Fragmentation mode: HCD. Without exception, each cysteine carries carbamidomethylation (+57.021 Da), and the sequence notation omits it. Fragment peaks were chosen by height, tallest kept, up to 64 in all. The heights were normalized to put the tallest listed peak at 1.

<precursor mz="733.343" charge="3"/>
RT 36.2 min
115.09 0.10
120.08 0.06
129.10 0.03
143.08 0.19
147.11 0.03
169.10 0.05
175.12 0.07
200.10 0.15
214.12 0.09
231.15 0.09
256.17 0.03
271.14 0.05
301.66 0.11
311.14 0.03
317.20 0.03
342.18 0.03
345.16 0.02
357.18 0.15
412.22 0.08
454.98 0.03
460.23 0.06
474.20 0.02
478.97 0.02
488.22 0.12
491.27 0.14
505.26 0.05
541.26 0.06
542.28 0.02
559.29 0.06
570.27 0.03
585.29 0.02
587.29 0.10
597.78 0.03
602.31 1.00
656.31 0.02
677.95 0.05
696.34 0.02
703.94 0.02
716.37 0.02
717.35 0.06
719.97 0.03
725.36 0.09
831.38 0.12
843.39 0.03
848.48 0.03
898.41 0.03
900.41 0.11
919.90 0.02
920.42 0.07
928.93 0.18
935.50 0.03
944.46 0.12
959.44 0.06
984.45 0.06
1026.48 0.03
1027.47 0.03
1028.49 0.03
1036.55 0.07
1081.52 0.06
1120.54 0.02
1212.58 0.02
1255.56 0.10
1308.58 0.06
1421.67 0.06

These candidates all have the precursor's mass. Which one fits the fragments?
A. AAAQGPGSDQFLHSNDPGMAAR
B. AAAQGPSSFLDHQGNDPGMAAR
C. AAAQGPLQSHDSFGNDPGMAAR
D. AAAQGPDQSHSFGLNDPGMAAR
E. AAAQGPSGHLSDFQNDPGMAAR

(E)

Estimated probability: 0.99
Annotated peaks: a2 at 115.09, immonium F at 120.08, b2 at 143.08, y1 at 175.12, internal AQ at 200.10, b3 at 214.12, internal AAQ at 271.14, y6++ at 301.66, y3 at 317.20, b4 at 342.18, y5 at 505.26, y6-NH3 at 585.29, y6 at 602.31, y7 at 717.35, y8 at 831.38, y17++ at 900.41, y18-NH3++ at 920.42, y18++ at 928.93, y9 at 959.44, y19-NH3++ at 984.45, y20++ at 1028.49, y12 at 1308.58, y13 at 1421.67